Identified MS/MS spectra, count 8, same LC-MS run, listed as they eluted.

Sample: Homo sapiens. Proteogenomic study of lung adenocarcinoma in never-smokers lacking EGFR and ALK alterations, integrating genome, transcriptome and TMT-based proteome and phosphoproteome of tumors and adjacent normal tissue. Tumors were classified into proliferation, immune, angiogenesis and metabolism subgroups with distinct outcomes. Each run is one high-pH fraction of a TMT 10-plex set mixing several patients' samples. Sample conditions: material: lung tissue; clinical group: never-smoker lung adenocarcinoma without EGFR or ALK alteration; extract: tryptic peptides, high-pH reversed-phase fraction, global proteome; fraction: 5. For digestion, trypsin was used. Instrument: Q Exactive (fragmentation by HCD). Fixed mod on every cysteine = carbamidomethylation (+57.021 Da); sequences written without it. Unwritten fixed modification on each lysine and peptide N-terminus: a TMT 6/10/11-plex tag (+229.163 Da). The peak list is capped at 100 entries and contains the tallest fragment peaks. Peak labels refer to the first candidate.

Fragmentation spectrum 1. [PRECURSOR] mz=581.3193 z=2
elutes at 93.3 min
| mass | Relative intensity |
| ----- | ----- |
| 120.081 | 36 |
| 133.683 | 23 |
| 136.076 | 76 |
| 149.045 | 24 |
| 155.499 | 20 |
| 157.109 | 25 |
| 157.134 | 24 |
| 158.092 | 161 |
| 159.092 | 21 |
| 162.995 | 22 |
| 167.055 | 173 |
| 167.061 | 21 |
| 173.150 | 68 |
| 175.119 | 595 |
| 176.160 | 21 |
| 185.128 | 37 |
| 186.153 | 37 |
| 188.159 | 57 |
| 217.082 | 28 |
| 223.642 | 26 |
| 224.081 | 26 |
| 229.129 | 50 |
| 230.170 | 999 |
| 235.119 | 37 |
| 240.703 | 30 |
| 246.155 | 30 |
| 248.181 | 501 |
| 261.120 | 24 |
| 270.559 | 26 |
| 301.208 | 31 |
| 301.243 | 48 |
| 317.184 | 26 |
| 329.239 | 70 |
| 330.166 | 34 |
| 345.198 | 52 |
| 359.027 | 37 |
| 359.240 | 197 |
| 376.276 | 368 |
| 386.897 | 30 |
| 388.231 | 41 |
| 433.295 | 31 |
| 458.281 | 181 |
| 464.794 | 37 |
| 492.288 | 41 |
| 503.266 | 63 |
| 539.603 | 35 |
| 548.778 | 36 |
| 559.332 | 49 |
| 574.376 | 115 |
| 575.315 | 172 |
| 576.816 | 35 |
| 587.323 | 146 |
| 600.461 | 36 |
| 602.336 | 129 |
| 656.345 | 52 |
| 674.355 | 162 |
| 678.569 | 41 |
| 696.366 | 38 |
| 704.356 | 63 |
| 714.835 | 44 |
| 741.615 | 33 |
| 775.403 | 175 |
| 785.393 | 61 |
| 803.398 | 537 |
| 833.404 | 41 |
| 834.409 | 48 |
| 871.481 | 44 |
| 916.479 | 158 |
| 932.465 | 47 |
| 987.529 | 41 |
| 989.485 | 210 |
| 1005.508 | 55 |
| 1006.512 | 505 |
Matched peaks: y1 +R (175.119) | y2 +A (246.155) | y3 +L (359.240) | y5 +SE (575.315) | y6 +E (704.356) | y7 +E (833.404) | b1 +V (329.239) | b2 +E (458.281) | b3 +E (587.323) | b4 +S (674.355) | b5 +E (803.398) | b6 +L (916.479) | y1-H2O (157.109) | y1-NH3 (158.092) | y2-NH3 (229.129) | b4-H2O (656.345) | b5-H2O (785.393) | a1 (301.243) | a3 (559.332) | a5 (775.403) | internal-SEL (330.166) | whole tag (230.170)
Leading candidate: VEESELAR [firm, 99%]

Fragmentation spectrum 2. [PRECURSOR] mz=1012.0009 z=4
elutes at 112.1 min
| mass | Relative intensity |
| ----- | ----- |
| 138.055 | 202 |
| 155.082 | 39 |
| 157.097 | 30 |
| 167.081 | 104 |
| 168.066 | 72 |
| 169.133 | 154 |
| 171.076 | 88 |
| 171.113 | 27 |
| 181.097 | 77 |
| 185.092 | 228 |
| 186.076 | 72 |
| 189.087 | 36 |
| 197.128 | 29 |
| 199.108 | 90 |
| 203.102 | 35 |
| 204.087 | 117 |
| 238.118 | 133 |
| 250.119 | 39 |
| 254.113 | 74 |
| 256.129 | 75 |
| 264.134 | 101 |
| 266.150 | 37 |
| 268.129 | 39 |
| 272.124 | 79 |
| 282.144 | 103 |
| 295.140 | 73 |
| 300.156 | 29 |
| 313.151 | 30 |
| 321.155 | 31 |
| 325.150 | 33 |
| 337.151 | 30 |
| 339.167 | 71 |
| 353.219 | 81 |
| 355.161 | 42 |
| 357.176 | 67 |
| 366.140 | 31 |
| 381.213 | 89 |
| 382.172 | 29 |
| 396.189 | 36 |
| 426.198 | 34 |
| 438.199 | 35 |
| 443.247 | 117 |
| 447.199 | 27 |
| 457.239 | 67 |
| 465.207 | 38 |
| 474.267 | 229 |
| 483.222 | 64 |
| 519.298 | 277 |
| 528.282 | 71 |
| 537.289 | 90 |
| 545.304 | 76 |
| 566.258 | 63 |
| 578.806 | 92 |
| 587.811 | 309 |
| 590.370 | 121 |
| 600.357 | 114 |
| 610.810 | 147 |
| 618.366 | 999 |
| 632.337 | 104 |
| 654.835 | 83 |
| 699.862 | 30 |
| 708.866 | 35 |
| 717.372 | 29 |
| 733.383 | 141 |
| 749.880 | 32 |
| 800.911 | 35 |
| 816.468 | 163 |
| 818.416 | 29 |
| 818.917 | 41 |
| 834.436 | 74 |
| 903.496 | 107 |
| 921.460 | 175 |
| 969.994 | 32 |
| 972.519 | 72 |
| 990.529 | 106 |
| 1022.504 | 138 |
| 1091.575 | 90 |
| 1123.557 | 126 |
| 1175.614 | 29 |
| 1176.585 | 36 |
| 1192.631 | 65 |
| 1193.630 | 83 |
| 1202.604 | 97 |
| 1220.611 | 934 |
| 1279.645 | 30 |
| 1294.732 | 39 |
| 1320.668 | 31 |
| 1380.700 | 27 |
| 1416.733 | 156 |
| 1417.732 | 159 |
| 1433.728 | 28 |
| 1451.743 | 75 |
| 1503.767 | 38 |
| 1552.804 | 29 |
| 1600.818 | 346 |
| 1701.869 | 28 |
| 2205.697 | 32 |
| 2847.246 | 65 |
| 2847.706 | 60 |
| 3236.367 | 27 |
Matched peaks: y4 (474.267) | y5 +A (545.304) | y6 +S (632.337) | y7 +T (733.383) | y8 +T (834.436) | y9 +S (921.460) | y10 +T (1022.504) | y11 +T (1123.557) | y12 +P (1220.611) | y12 2+ (610.810) | y14 +PV (1416.733) | y14 2+ (708.866) | y15 +S (1503.767) | y16 +P (1600.818) | y16 2+ (800.911) | y17 +T (1701.869) | b3 +TTS (519.298) | b4 +V (618.366) | b6 +PT (816.468) | b7 +S (903.496) | b8 +S (990.529) | b9 +T (1091.575) | b10 +T (1192.631) | b11 +S (1279.645) | b12 +T (1380.700) | b13 +A (1451.743) | b14 +T (1552.804) | y4-NH3 (457.239) | y5-NH3 (528.282) | y12-H2O (1202.604) | y14-H2O 2+ (699.862) | y20-H2O 2+ (969.994) | b4-H2O (600.357) | b8-H2O (972.519) | b13-H2O (1433.728) | a4 (590.370) | internal-GP (155.082) | internal-PS-CO (157.097) | internal-PS-H2O (167.081) | internal-VP-CO (169.133) | internal-TS-H2O (171.076) | internal-PT-CO (171.113) | internal-PT-H2O (181.097) | internal-PS (185.092) | internal-TS (189.087) | internal-VP (197.128) | internal-PT (199.108) | internal-TT (203.102) | internal-PGT-H2O (238.118) | internal-PGT (256.129) | internal-PSP-H2O (264.134) | internal-PSP (282.144) | internal-TTP (300.156) | internal-GPGT (313.151) | internal-PGTT (357.176) | internal-PSPV (381.213) | b10 M+1 (1193.630) | y14 M+1 (1417.732)
Leading candidate: TTSVPTSSTTSTATTSTTSGPGTTPSPVPTTSTTSAPTTR at M+2 [good, 90%]

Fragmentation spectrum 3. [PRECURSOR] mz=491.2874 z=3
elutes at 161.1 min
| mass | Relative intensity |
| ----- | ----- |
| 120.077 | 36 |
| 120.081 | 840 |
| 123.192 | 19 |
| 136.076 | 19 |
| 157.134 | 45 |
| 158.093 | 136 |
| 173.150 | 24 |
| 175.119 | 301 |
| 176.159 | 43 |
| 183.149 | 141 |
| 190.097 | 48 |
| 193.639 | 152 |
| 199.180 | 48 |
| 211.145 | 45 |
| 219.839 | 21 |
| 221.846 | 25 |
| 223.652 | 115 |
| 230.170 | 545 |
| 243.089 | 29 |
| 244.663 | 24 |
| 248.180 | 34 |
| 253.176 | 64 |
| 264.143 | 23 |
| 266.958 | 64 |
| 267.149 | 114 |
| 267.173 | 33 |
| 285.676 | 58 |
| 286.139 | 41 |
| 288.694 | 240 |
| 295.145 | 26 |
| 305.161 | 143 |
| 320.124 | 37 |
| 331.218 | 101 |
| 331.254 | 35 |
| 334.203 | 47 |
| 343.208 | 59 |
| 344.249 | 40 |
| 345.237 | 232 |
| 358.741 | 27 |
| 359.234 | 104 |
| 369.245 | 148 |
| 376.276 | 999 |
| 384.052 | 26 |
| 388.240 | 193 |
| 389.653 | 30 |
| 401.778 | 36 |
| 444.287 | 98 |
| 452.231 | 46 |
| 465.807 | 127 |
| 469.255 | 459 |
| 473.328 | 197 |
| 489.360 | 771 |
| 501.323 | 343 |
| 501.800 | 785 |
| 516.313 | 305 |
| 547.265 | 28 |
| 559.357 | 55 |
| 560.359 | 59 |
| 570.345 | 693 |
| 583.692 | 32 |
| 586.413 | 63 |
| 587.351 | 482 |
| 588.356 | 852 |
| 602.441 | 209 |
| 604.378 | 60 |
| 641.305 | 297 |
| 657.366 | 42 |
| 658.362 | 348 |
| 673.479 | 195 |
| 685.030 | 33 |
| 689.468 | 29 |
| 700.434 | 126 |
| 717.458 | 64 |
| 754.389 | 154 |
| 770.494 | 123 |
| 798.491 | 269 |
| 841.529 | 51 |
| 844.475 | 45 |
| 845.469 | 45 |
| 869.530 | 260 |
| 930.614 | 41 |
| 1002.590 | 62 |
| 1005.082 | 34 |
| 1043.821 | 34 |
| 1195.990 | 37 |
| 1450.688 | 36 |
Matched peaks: y1 +R (175.119) | y3 +FF (469.255) | y5 +GD (641.305) | y6 +L (754.389) | b1 2+ +R (193.639) | b2 2+ +F (267.173) | b3 +A (604.378) | b4 +L (717.458) | b4 2+ (359.234) | b6 2+ +LG (444.287) | b7 +D (1002.590) | b7 2+ (501.800) | y1-NH3 (158.093) | y2-NH3 (305.161) | y3-NH3 (452.231) | b2-NH3 (516.313) | b3-NH3 (587.351) | b4-NH3 (700.434) | a4 (689.468) | internal-LGD (286.139) | internal-GDF (320.124) | imm F (120.081) | whole tag (230.170) | b3-NH3 M+1 (588.356)
Leading candidate: RFALLGDFFR at M+1 [firm, 99%]

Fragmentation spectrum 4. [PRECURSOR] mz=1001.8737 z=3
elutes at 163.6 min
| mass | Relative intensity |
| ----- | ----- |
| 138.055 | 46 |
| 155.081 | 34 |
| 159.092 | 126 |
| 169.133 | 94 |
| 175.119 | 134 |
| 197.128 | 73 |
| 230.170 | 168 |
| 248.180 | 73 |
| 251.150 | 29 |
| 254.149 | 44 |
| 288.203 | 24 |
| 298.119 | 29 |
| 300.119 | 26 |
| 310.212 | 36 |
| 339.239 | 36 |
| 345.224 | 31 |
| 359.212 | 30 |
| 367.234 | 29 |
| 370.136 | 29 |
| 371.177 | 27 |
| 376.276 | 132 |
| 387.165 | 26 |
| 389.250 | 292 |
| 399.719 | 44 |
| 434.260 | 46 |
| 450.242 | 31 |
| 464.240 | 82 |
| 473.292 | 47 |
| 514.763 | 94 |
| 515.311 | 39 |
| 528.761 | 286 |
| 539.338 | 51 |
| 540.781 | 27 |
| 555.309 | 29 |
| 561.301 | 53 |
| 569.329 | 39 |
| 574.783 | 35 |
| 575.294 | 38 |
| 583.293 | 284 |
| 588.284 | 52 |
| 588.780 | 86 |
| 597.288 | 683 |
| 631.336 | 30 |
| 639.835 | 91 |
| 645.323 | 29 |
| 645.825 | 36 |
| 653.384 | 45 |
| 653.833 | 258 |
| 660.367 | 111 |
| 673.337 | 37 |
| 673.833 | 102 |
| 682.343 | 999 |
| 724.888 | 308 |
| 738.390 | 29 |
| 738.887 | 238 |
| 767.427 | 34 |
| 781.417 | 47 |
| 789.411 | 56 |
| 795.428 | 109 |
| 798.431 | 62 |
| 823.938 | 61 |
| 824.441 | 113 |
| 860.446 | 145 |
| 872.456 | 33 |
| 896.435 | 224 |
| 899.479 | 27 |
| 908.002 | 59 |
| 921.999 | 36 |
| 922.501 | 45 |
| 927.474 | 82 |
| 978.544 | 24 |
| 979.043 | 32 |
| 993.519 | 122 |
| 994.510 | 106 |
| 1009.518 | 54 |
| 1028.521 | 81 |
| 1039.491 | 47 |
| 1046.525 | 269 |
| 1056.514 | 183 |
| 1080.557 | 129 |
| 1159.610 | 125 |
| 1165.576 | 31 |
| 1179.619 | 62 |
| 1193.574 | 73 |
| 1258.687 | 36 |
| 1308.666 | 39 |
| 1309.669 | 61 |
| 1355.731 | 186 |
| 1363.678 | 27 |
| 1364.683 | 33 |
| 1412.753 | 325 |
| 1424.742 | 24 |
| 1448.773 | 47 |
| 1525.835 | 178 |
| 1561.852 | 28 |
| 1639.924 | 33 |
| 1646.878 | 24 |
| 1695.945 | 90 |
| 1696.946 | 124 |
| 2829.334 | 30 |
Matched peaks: y1 +R (175.119) | y2 +I (288.203) | y3 +T (389.250) | y5 +GD (561.301) | y6 +V (660.367) | y7 +E (789.411) | y8 +A (860.446) | y9 +W (1046.525) | y10 +I (1159.610) | y11 +V (1258.687) | y12 +P (1355.731) | y13 +G (1412.753) | y14 +L (1525.835) | y16 +GI (1695.945) | b1 +E (359.212) | b2 +R (515.311) | b5 +GPE (798.431) | b5 2+ (399.719) | b6 +E (927.474) | b6 2+ (464.240) | b7 +E (1056.514) | b7 2+ (528.761) | b8 +H (1193.574) | b8 2+ (597.288) | b9 2+ +L (653.833) | b10 +G (1363.678) | b10 2+ (682.343) | b11 2+ +I (738.887) | b12 2+ +L (795.428) | b13 +G (1646.878) | b13 2+ (823.938) | b15 2+ +PV (921.999) | b16 2+ +I (978.544) | y9-H2O (1028.521) | y9-H2O 2+ (514.763) | b3-NH3 (555.309) | b7-NH3 (1039.491) | b8-H2O 2+ (588.284) | b8-NH3 2+ (588.780) | b9-NH3 2+ (645.323) | b10-H2O 2+ (673.337) | b10-NH3 2+ (673.833) | a6 (899.479) | a8 (1165.576) | internal-GP (155.081) | internal-PV-CO (169.133) | internal-PV (197.128) | internal-HL (251.150) | internal-GPV (254.149) | internal-PVI (310.212) | internal-LGPV (367.234) | internal-WAE (387.165) | imm W (159.092) | whole tag (230.170) | b9-NH3 2+ M+1 (645.825) | b13 2+ M+1 (824.441) | b15 2+ M+1 (922.501) | b16 2+ M+1 (979.043) | b10 M+1 (1364.683) | y16 M+1 (1696.946)
Leading candidate: ERGPEEEHLGILGPVIWAEVGDTIR at M+2 [firm, 99%]

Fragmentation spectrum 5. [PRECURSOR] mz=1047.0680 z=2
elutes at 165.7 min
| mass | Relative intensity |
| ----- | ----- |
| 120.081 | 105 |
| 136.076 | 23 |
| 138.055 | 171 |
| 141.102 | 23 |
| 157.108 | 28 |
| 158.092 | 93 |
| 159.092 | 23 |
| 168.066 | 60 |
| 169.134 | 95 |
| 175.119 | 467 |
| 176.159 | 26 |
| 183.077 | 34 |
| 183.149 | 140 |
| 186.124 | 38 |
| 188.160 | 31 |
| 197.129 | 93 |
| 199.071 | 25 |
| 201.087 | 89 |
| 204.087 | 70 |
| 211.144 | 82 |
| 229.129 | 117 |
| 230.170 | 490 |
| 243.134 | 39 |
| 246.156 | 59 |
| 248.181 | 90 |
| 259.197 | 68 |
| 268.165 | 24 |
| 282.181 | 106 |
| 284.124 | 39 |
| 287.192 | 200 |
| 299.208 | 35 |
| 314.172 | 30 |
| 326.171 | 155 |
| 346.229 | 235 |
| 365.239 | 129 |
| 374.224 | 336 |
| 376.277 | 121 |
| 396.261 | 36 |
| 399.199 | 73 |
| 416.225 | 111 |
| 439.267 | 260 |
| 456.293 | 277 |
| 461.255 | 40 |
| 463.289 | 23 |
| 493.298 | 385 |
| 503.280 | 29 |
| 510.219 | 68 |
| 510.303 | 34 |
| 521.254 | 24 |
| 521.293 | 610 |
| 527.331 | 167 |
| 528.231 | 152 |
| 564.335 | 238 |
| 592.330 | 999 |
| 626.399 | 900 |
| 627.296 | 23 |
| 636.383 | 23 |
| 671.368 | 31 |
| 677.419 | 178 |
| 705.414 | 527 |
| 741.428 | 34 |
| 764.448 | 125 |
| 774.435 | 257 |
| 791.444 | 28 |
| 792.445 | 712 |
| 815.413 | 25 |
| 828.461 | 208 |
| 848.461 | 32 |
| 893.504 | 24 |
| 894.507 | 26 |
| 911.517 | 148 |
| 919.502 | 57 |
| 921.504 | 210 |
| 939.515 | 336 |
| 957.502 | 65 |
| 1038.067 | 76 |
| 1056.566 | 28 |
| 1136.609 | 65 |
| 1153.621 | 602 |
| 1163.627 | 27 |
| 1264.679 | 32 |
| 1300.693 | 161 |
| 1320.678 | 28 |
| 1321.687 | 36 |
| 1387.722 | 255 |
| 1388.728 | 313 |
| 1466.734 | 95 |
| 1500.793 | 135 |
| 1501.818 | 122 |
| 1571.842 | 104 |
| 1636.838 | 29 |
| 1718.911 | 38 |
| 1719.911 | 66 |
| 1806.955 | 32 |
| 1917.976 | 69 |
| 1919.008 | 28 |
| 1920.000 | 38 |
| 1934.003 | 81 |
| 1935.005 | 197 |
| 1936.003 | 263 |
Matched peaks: y1 +R (175.119) | y2 +A (246.156) | y4 +PI (456.293) | y5 +A (527.331) | y6 +V (626.399) | y7 +D (741.428) | y8 +S (828.461) | y9 +E (957.502) | y10 +V (1056.566) | y11 +P (1153.621) | y12 +F (1300.693) | y13 +S (1387.722) | y15 +AL (1571.842) | y16 +F (1718.911) | b1 +G (287.192) | b2 +S (374.224) | b3 +F (521.293) | b4 +A (592.330) | b5 +L (705.414) | b6 +S (792.445) | b7 +F (939.515) | b10 +PVE (1264.679) | b12 +SD (1466.734) | b14 +VA (1636.838) | y1-H2O (157.108) | y1-NH3 (158.092) | y2-NH3 (229.129) | y4-NH3 (439.267) | y5-NH3 (510.303) | b3-H2O (503.280) | b6-H2O (774.435) | b7-H2O (921.504) | a1 (259.197) | a2 (346.229) | a3 (493.298) | a4 (564.335) | a5 (677.419) | a6 (764.448) | a7 (911.517) | internal-PV-CO (169.134) | internal-PI-CO (183.149) | internal-PV (197.129) | internal-PI (211.144) | internal-VAP (268.165) | internal-API (282.181) | internal-PVE (326.171) | internal-PVESD (528.231) | internal-PVESDV (627.296) | imm F (120.081) | whole tag (230.170) | y13 M+1 (1388.728) | y16 M+1 (1719.911)
Leading candidate: GSFALSFPVESDVAPIAR at M+1 [firm, 99%]

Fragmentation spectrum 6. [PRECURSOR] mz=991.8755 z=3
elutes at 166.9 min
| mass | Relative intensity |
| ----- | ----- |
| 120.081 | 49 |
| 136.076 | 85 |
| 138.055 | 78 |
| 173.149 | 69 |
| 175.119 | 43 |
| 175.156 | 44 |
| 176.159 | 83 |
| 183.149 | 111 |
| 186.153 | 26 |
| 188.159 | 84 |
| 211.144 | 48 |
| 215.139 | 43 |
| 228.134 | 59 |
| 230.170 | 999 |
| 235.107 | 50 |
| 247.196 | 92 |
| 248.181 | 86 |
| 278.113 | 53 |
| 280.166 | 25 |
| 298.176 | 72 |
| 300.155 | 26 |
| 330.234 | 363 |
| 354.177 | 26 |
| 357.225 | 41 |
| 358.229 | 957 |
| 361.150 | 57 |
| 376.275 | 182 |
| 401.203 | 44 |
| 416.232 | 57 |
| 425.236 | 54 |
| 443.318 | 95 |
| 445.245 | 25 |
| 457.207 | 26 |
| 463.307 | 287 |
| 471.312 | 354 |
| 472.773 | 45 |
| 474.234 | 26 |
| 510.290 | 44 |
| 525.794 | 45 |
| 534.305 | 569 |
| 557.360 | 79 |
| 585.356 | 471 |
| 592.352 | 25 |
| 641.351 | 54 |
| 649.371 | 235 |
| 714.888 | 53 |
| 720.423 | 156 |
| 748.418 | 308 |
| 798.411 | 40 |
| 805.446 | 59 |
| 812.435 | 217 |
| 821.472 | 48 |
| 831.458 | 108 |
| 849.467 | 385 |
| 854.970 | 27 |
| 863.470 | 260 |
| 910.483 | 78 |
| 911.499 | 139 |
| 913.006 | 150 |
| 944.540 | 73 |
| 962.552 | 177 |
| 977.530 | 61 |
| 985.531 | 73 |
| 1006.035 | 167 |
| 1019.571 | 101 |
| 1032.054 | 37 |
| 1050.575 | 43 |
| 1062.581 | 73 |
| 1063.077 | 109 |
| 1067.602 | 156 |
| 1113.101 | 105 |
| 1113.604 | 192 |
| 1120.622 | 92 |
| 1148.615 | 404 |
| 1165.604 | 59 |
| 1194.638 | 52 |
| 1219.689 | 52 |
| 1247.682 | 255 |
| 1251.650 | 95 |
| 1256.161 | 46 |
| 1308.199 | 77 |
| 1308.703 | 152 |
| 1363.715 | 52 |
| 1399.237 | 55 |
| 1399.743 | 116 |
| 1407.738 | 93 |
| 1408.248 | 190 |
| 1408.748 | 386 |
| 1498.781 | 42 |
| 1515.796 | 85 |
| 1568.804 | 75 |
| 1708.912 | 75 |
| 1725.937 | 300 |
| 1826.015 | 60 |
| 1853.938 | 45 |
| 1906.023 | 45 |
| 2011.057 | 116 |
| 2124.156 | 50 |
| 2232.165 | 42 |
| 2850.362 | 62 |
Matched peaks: y1 +K (376.275) | y2 +S (463.307) | y3 +E (592.352) | y4 +G (649.371) | y5 +Y (812.435) | y6 +V (911.499) | y7 +R (1067.602) | y7 2+ (534.305) | y9 2+ +VD (641.351) | y10 2+ +F (714.888) | y11 +S (1515.796) | y13 +PI (1725.937) | y13 2+ (863.470) | y14 2+ +V (913.006) | y15 2+ +E (977.530) | y16 +G (2011.057) | y16 2+ (1006.035) | y17 +I (2124.156) | y17 2+ (1062.581) | y18 2+ +T (1113.101) | y19 2+ +Y (1194.638) | y20 2+ +N (1251.650) | y21 2+ +L (1308.199) | b1 +Q (358.229) | b2 +L (471.312) | b3 +N (585.356) | b4 +Y (748.418) | b5 +T (849.467) | b6 +I (962.552) | b7 +G (1019.571) | b8 +E (1148.615) | b9 +V (1247.682) | b15 (1906.023) | y7-NH3 (1050.575) | y7-NH3 2+ (525.794) | y8-NH3 (1165.604) | y11-NH3 (1498.781) | y13-NH3 (1708.912) | b5-H2O (831.458) | b6-H2O (944.540) | a1 (330.234) | a2 (443.318) | a3 (557.360) | a4 (720.423) | a5 (821.472) | a8 (1120.622) | a9 (1219.689) | precursor-H2O 3+ (985.531) | internal-PI-CO (183.149) | internal-PI (211.144) | internal-TI (215.139) | internal-LN (228.134) | internal-SF (235.107) | internal-NY (278.113) | internal-PIS-H2O (280.166) | internal-PIS (298.176) | internal-IGE (300.155) | internal-TIGE (401.203) | internal-PISF (445.245) | imm F (120.081) | imm Y (136.076) | whole tag (230.170) | y17 2+ M+1 (1063.077) | y18 2+ M+1 (1113.604) | y21 2+ M+1 (1308.703)
Leading candidate: QLNYTIGEVPISFVDRVYGESK at M+1 [firm, 99%]

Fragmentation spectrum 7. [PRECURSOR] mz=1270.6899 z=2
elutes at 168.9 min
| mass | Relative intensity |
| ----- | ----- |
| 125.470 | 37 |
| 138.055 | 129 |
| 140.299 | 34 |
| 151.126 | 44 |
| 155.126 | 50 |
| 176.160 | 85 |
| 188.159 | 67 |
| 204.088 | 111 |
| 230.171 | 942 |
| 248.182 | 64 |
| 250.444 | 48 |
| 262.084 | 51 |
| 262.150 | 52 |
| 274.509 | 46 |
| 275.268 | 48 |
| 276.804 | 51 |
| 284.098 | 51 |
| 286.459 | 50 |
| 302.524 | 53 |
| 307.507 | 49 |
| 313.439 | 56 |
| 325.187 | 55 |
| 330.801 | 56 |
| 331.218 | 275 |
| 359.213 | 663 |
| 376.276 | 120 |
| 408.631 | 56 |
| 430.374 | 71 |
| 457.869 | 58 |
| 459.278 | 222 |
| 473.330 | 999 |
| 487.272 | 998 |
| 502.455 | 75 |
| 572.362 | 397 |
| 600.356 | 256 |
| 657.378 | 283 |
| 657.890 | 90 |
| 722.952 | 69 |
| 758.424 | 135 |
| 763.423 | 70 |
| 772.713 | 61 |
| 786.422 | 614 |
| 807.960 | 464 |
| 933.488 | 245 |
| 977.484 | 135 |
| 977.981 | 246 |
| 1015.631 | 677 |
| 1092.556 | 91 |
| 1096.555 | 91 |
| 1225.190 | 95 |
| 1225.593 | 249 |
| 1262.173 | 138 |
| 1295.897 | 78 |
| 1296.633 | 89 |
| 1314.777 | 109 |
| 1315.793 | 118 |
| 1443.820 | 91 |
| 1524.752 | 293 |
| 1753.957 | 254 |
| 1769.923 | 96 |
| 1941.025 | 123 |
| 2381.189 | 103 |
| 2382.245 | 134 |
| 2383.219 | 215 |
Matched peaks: y1 +K (376.276) | y2 +P (473.330) | y6 (1015.631) | y9 +ALD (1314.777) | y9 2+ (657.890) | y10 +E (1443.820) | y12 +FY (1753.957) | b1 +E (359.213) | b2 +Q (487.272) | b3 +L (600.356) | b4 +G (657.378) | b5 +E (786.422) | b6 +F (933.488) | b7 +Y (1096.555) | b8 +E (1225.593) | b9 +A (1296.633) | b11 +LD (1524.752) | b14 2+ +CLR (977.484) | a1 (331.218) | a2 (459.278) | a3 (572.362) | a5 (758.424) | whole tag (230.171) | b14 2+ M+1 (977.981)
Leading candidate: EQLGEFYEALDCLRIPK at M+1 [firm, 99%]

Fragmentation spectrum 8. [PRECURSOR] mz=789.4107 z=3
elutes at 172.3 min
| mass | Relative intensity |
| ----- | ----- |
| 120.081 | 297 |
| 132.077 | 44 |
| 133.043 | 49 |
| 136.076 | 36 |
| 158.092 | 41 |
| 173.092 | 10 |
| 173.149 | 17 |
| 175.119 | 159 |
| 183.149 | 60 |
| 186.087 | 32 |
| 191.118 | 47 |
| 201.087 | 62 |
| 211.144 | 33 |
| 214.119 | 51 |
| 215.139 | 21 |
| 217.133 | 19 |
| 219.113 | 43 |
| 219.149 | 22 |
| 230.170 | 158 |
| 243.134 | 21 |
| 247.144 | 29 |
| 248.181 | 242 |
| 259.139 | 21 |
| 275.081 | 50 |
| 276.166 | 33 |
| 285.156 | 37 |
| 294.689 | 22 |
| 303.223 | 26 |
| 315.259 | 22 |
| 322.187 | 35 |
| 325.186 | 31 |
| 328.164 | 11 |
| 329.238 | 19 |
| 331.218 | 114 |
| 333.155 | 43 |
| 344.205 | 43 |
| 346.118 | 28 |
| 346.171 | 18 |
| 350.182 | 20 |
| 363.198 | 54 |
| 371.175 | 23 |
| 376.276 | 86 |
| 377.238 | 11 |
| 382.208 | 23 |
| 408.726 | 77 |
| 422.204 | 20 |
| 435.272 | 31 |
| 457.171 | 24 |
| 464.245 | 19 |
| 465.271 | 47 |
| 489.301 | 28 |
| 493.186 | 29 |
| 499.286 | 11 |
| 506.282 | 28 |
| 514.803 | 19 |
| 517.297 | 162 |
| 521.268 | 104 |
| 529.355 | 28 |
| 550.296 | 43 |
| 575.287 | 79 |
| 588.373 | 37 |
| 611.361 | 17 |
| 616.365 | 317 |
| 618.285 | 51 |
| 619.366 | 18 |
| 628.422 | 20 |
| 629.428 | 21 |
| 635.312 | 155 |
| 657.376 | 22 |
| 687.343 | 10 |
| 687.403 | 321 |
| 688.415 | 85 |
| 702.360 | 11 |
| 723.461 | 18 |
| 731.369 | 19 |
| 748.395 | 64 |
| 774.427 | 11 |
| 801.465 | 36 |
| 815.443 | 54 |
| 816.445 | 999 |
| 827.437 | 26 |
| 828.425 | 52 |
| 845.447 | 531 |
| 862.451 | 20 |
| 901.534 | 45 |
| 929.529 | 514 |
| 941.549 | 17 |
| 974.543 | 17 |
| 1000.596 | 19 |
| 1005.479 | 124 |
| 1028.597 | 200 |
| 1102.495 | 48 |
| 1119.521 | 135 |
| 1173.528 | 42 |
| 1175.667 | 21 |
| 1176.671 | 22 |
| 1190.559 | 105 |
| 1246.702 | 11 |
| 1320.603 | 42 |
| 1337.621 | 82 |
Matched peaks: y1 +R (175.119) | y2 +T (276.166) | y3 +S (363.198) | y4 +T (464.245) | y5 +G (521.268) | y6 +N (635.312) | y7 +L (748.395) | y8 +P (845.447) | y9 +C (1005.479) | y10 +N (1119.521) | y11 +A (1190.559) | y12 +F (1337.621) | b1 +T (331.218) | b2 +W (517.297) | b3 +V (616.365) | b4 +A (687.403) | b5 +E (816.445) | b6 +L (929.529) | b7 +V (1028.597) | b8 +F (1175.667) | b9 +A (1246.702) | y1-NH3 (158.092) | y2-NH3 (259.139) | y3-NH3 (346.171) | y6-NH3 (618.285) | y7-NH3 (731.369) | y8-H2O (827.437) | y8-NH3 (828.425) | y10-NH3 (1102.495) | y11-NH3 (1173.528) | y12-NH3 (1320.603) | b2-H2O (499.286) | a1 (303.223) | a2 (489.301) | a3 (588.373) | a6 (901.534) | a7 (1000.596) | internal-AE-CO (173.092) | internal-PL-CO (183.149) | internal-AN (186.087) | internal-FA-CO (191.118) | internal-AE (201.087) | internal-PL (211.144) | internal-EL-CO (215.139) | internal-FA (219.113) | internal-VF-CO (219.149) | internal-EL (243.134) | internal-VF (247.144) | internal-NC (275.081) | internal-LNG (285.156) | internal-PLN (325.186) | internal-FAN (333.155) | internal-ANC (346.118) | internal-CPL (371.175) | internal-PLNG (382.208) | internal-FANC (493.186) | imm F (120.081) | imm C(cam) (133.043) | whole tag (230.170) | b8 M+1 (1176.671)
Leading candidate: TWVAELVFANCPLNGTSTR at M+1 [firm, 99%]